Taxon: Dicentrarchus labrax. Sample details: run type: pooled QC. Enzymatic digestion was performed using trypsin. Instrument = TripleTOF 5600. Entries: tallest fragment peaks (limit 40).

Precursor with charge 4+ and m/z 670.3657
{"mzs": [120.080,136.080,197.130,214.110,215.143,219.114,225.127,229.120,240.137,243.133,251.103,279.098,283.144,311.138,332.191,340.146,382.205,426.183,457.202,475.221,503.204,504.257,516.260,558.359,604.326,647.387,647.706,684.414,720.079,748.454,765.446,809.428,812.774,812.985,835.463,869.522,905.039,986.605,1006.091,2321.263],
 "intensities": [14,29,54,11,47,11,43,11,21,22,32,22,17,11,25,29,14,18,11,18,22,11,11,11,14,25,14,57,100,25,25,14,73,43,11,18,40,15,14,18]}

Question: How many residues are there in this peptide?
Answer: Residues: 24.

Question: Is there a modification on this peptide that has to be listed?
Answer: No, none.

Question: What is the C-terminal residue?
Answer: K, lysine.

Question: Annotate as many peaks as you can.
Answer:
mz,ion
332.19,y4
558.36,y6
986.61,y10
684.41,y13++
748.45,y14++
812.99,y15++
869.52,y16++
905.04,y17++
647.39,y18+++
1006.09,y19++
720.08,y20+++
2321.26,y21
812.77,y22+++
243.13,b2
225.13,b2-H2O
340.15,b3-H2O
503.20,b4-H2O
215.14,a2
219.11,internal FA
229.12,internal LD
251.10,internal DY-CO
279.10,internal DY
283.14,internal YF-CO
311.14,internal YF
120.08,immonium F

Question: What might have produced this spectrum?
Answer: ELDYFAMALEKPQRPFLAILGGAK 99%

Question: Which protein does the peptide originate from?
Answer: Phosphoglycerate kinase (pgk1, A0A8C4IFY6), residues 194 to 217.

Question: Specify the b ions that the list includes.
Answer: b2.

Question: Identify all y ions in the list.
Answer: y4, y6, y10, y13, y14, y15, y16, y17, y18, y19, y20, y21 and y22.

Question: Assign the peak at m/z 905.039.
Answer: m/z 905.039 represents y17++, namely the last 17 residues (ALEKPQRPFLAILGGAK), charge 2+.